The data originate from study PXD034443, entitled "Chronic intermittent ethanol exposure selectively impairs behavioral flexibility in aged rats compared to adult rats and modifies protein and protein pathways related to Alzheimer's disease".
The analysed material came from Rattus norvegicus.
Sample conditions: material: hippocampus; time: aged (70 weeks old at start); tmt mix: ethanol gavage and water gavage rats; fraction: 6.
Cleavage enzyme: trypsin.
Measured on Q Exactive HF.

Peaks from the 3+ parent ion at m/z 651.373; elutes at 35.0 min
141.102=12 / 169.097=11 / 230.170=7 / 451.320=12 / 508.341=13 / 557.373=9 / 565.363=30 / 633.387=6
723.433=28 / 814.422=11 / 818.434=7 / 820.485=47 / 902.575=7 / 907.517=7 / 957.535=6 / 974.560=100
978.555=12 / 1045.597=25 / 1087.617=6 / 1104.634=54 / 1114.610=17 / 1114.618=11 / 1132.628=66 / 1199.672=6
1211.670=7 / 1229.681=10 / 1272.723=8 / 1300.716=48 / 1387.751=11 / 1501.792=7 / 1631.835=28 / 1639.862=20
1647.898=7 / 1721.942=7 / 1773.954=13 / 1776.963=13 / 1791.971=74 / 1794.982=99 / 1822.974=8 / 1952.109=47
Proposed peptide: (+304.21)-RLPSTDASPASGGK(+304.21)
Match confidence: 99%
Competing matches: none found
Share of listed intensity explained: 63%
Backbone bonds with an ion: 8 of 13
Observed mass: 1951.097 Da
Explained peaks: y1 = 451.320, y2 = 508.341, y3 = 565.363, y5 = 723.433, y6 = 820.485, y7 = 907.517, y8 = 978.555, b6 = 974.560, b7 = 1045.597, b8 = 1132.628, b9 = 1229.681, b10 = 1300.716, b11 = 1387.751, b13 = 1501.792, b2-NH3 = 557.373, b6-NH3 = 957.535, b8-H2O = 1114.618, b9-H2O = 1211.670, a8 = 1104.634, a10 = 1272.723, precursor = 1952.109, internal PA-CO = 141.102, internal PA = 169.097